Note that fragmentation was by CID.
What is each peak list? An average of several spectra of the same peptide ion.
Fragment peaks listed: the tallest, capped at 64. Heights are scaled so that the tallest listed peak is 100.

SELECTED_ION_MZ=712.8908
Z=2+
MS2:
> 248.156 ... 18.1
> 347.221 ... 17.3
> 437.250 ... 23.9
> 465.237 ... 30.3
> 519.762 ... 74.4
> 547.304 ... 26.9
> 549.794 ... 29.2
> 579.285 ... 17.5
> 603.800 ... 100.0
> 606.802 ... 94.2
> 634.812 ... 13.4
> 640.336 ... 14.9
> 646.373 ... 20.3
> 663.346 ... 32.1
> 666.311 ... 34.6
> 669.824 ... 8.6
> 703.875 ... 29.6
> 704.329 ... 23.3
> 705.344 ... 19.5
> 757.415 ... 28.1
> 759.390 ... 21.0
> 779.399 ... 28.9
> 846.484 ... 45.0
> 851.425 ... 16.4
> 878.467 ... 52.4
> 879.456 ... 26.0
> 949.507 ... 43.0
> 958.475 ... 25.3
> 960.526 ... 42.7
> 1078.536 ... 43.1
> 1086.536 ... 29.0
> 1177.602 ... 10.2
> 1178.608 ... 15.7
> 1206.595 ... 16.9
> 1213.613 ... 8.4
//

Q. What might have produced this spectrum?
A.
- VLDHNSIVAEVTK: 99%

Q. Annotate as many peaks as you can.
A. y2+ = 248.156; y3+ = 347.221; a4+ = 437.250; b4+ = 465.237; y5+ = 547.304; b5+ = 579.285; y11++ = 606.802; y6+ = 646.373; y12++ = 663.346; b6+ = 666.311; parent-H2O++ = 703.875; b7+ = 779.399; y8+ = 846.484; b8+ = 878.467; b8+ M+1 = 879.456; b9+ = 949.507; y9+ = 960.526; b10+ = 1078.536; b11+ = 1177.602

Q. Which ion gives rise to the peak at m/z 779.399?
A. m/z 779.399: b7+, the first 7 residues (VLDHNSI), charge 1+.

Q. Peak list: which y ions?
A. y2, y3, y5, y6, y8, y9, y11 and y12.